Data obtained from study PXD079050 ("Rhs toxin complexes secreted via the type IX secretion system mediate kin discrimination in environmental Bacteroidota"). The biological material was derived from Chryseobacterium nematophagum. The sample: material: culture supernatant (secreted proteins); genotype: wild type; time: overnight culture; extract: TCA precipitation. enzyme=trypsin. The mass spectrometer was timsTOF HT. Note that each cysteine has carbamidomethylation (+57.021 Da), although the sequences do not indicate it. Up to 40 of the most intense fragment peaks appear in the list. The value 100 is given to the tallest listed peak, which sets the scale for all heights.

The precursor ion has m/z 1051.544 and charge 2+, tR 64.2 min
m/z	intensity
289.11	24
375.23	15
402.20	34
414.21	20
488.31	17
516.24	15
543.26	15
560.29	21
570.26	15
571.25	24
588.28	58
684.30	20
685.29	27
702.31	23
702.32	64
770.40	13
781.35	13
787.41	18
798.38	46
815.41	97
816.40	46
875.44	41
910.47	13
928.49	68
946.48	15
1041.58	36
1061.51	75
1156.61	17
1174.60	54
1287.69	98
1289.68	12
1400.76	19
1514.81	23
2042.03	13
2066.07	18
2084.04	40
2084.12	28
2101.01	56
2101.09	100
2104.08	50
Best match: SSNLWNILLDANDGTILDK
Assignment confidence: about even
Close rivals: SSNLWNILLDANDGTIIDK - about even
Interpreted peaks, taking the likeliest candidate:
289.11,b3
375.23,y3
402.20,b4
488.31,y4
570.26,b5-H2O
571.25,b5-NH3
588.28,b5
684.30,b6-H2O
685.29,b6-NH3
702.32,b6
787.41,a7
798.38,b7-NH3
815.41,b7
875.44,y8
910.47,b8-H2O
928.49,b8
946.48,y9
1041.58,b9
1061.51,y10
1156.61,b10
1174.60,y11
1287.69,y12
1400.76,y13
1514.81,y14